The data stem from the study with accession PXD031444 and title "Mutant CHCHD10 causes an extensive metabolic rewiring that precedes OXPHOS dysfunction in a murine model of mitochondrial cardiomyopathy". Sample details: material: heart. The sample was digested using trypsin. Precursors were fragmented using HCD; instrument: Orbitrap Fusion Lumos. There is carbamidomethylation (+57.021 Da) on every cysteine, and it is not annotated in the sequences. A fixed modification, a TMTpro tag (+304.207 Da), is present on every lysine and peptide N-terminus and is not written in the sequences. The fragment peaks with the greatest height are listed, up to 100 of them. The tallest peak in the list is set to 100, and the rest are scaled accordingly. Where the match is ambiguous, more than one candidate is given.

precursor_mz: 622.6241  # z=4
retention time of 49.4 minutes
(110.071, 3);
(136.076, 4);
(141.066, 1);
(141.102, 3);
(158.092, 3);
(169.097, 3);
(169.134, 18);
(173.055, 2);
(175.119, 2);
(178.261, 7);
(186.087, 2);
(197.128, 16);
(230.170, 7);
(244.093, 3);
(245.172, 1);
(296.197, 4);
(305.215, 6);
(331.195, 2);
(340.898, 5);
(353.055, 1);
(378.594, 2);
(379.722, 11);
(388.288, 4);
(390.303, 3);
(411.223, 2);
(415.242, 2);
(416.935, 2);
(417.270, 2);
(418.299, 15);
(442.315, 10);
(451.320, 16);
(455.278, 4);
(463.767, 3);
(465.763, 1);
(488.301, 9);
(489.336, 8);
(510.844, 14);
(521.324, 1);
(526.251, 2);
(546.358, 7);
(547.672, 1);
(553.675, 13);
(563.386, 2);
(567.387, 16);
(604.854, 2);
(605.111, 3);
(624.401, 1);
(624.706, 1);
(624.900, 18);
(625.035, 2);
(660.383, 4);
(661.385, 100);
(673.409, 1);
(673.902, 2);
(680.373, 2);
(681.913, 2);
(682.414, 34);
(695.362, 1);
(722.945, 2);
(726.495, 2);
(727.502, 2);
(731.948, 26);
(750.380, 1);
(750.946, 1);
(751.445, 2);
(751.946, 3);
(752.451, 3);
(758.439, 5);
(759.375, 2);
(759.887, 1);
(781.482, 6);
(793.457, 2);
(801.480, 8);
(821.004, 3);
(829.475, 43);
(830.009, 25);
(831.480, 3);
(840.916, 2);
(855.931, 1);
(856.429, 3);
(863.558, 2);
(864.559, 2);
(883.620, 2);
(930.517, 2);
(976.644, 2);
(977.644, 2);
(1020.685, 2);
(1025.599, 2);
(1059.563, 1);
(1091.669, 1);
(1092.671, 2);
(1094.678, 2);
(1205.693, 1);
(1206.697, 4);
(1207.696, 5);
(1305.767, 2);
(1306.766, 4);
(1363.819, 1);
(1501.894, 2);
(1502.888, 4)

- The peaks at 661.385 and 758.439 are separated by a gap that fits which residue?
  The separation is 97.054, consistent with proline (P) at residue mass 97.053.

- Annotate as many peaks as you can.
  {"451.32": "y1+", "883.62": "y2+", "442.32": "y2++", "1020.69": "y3+", "510.84": "y3++", "340.90": "y3+++", "567.39": "y4++", "378.59": "y4+++", "624.90": "y5++", "416.94": "y5+++", "1363.82": "y6+", "682.41": "y6++", "455.28": "y6+++", "731.95": "y7++", "488.30": "y7+++", "781.48": "y8++", "521.32": "y8+++", "830.01": "y9++", "553.68": "y9+++", "418.30": "b1+", "489.34": "b2+", "546.36": "b3+", "661.39": "b4+", "758.44": "b5+", "829.48": "b6+", "1025.60": "b8+", "673.41": "y6-H2O++", "673.90": "y6-NH3++", "722.95": "y7-H2O++", "821.00": "y9-H2O++", "390.30": "a1+", "801.48": "a6+", "141.10": "PA-CO internal", "169.10": "PA internal", "169.13": "PV-CO internal", "173.06": "GD internal", "197.13": "PV internal", "244.09": "AGD internal", "296.20": "PVV internal", "411.22": "PVVN(+0.98) internal", "526.25": "PVVN(+0.98)D internal", "110.07": "immonium H", "305.22": "tag ion", "417.27": "y5+++ isotope"}

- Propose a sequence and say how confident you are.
  LAGDPAPVVN(+0.98)DIHKK
Match confidence: 99%

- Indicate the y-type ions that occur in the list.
  y1, y2, y3, y4, y5, y6, y7, y8 and y9.

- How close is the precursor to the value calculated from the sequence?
  Theoretical m/z = 622.6242, thus error = -0.2 ppm.

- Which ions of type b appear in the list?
  b1, b2, b3, b4, b5, b6 and b8.

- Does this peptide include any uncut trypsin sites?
  Yes, 1: after K14.